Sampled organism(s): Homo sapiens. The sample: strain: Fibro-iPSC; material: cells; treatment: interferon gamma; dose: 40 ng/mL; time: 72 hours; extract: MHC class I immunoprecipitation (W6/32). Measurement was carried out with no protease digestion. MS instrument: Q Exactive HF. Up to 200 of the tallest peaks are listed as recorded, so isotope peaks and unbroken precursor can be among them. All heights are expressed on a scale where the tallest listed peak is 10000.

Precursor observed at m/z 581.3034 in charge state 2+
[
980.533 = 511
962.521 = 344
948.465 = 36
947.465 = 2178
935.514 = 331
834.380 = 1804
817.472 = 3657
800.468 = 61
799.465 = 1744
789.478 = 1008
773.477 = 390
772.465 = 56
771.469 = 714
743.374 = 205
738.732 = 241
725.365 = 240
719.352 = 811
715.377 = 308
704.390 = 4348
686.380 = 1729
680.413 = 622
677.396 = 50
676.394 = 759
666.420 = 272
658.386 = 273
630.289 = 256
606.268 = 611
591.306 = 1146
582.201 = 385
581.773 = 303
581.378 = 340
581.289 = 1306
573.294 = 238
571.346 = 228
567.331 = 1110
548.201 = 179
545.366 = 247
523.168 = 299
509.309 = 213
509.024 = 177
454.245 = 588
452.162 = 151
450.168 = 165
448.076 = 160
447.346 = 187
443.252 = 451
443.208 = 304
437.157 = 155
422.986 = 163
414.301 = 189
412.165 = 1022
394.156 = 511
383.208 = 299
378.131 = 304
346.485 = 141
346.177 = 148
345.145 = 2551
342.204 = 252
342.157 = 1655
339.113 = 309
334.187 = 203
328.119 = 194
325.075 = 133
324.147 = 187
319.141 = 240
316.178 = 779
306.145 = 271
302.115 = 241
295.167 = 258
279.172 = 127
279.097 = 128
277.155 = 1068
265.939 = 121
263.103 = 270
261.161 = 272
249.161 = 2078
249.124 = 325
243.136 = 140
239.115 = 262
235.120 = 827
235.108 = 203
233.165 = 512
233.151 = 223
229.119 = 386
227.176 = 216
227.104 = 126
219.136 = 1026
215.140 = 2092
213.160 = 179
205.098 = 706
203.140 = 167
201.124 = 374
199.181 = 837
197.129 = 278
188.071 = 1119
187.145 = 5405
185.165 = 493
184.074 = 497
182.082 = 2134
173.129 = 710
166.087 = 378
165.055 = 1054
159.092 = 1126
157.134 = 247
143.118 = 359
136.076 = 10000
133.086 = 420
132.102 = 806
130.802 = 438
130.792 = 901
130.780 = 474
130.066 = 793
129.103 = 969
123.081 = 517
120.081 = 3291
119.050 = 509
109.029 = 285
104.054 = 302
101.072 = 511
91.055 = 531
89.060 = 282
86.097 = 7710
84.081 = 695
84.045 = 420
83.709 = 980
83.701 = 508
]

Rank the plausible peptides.
1. TLLDIYTHW: 0.99

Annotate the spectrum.
immonium Y = 136.08, immonium L/I = 86.10, a(2) = 187.15, y(7) = 947.47, b(2) = 215.14, y(6) = 834.38, y(2) = 342.16, immonium W = 159.09, y(5) = 719.35, y(1) = 205.10, y(4) = 606.27, b(4) = 443.25, y(3) = 443.21, b(2)-H2O = 197.13, internal LLD = 342.20, y(2)-H2O = 324.15, y(7) isotope = 948.47
Looks chimeric with: HPVWALIYY, 2+, precursor 581.31. Ions: y(1) = 182.08, b(2) = 235.12, b(3) = 334.19, y(2) = 345.15, b(5) = 591.31, b(6) = 704.39, b(7) = 817.47, b(8) = 980.53